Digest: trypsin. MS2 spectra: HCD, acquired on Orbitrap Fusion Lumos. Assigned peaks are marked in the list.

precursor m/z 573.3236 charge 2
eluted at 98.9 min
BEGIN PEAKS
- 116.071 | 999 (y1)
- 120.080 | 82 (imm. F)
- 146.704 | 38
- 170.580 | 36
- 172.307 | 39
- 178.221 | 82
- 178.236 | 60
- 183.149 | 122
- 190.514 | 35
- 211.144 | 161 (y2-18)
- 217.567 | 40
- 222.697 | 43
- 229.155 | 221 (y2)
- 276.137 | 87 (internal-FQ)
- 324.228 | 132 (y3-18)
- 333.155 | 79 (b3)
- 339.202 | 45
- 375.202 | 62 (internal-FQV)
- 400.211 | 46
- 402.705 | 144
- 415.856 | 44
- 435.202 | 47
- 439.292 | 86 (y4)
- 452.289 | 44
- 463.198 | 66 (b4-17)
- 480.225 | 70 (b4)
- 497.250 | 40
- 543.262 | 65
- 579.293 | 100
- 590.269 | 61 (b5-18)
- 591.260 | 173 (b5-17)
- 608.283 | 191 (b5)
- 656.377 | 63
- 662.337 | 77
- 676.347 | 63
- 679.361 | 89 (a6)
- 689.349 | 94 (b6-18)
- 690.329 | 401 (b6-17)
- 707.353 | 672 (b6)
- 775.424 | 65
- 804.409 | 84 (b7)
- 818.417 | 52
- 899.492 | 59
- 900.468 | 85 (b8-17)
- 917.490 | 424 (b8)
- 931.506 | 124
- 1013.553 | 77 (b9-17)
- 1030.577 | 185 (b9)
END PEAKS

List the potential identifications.
QGFFQVPLLP
Confidence: 0.99
Next best: -

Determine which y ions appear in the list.
y1, y2 and y4.

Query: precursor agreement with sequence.
Error in ppm: +4.0 (calculated m/z 573.3213).

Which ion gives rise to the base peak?
The annotation at m/z 116.071 is y1, which stands for the last residue (P), charge 1+.